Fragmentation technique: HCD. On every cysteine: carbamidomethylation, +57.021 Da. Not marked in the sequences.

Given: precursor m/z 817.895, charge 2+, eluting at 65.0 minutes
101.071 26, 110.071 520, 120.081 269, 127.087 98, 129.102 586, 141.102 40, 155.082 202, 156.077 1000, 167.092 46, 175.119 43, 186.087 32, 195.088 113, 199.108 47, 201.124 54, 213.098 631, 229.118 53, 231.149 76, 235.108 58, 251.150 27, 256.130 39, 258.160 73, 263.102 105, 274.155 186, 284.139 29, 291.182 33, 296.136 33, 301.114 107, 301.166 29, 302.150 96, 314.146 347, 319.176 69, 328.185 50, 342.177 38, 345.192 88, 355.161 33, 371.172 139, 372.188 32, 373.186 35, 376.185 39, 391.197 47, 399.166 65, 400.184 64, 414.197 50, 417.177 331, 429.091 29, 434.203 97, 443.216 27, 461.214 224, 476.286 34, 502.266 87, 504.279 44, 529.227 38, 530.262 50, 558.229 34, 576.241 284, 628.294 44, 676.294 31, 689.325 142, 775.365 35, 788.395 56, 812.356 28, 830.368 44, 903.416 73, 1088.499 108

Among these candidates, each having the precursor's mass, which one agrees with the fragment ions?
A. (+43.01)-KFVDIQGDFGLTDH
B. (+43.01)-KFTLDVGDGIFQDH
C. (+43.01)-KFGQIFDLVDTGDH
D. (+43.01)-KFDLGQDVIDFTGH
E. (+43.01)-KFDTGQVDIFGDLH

D, which is (+43.01)-KFDLGQDVIDFTGH.

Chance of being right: 0.99
Fragment matches: [(156.077, "y(1)"), (213.098, "y(2)"), (110.071, "Imm-H"), (314.146, "y(3)"), (417.177, "b(3)-NH3"), (576.241, "y(5)"), (120.081, "Imm-F"), (461.214, "y(4)"), (689.325, "y(6)"), (195.088, "y(2)-H2O"), (1088.499, "y(10)"), (301.114, "internal-GQD"), (263.102, "internal-FD"), (434.203, "b(3)"), (302.150, "b(2)-NH3"), (903.416, "y(8)"), (319.176, "b(2)"), (400.184, "internal-GQDV"), (235.108, "internal-FD-CO"), (788.395, "y(7)"), (201.124, "internal-DL-CO"), (229.118, "internal-DL"), (414.197, "internal-DLGQ"), (328.185, "internal-DVI"), (530.262, "b(4)-NH3"), (830.368, "b(7)-NH3"), (376.185, "internal-FDL"), (558.229, "y(5)-H2O"), (296.136, "y(3)-H2O"), (291.182, "a(2)"), (186.087, "internal-GQ"), (301.166, "b(2)-H2O"), (443.216, "internal-DVID"), (101.071, "Imm-Q")]